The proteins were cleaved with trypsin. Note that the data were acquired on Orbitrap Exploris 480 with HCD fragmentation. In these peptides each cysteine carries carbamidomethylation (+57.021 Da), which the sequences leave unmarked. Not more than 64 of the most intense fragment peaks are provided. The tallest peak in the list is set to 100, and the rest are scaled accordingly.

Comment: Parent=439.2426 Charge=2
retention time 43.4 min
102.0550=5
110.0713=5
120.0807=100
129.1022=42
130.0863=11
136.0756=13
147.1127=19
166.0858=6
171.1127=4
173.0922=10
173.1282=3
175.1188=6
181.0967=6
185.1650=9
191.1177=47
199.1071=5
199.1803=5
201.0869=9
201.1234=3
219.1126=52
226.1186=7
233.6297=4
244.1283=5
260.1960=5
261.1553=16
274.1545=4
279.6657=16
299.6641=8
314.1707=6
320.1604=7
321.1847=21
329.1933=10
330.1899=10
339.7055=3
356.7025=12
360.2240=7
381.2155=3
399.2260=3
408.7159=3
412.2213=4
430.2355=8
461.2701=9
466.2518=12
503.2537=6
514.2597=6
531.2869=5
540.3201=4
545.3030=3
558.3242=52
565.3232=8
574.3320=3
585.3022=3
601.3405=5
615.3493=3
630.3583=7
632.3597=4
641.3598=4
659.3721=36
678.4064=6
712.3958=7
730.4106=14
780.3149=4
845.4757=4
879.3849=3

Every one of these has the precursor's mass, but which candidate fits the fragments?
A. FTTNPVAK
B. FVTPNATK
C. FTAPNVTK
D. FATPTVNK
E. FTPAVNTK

D fits best. b and y ions matched to peaks: 2 for A, 2 for B, 6 for C, 11 for D and 3 for E.

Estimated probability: 99%
Fragment annotation: [(120.08, "Imm-F"), (219.11, "b2"), (558.32, "y5"), (191.12, "a2"), (129.10, "y1-H2O"), (659.37, "y6"), (321.18, "y6-H2O^2+"), (147.11, "y1"), (261.16, "y2"), (279.67, "y5^2+"), (730.41, "y7"), (356.70, "y7-H2O^2+"), (130.09, "y1-NH3"), (173.09, "AT internal"), (330.19, "y6^2+"), (461.27, "y4"), (430.24, "p-H2O^2+"), (712.40, "y7-H2O"), (320.16, "b3"), (360.22, "y3"), (181.10, "TP-H2O internal"), (244.13, "y2-NH3"), (199.11, "TP internal"), (171.11, "TP-CO internal"), (412.22, "PTVN internal"), (641.36, "y6-H2O"), (201.12, "TV internal"), (173.13, "TV-CO internal"), (399.23, "TPTV internal")]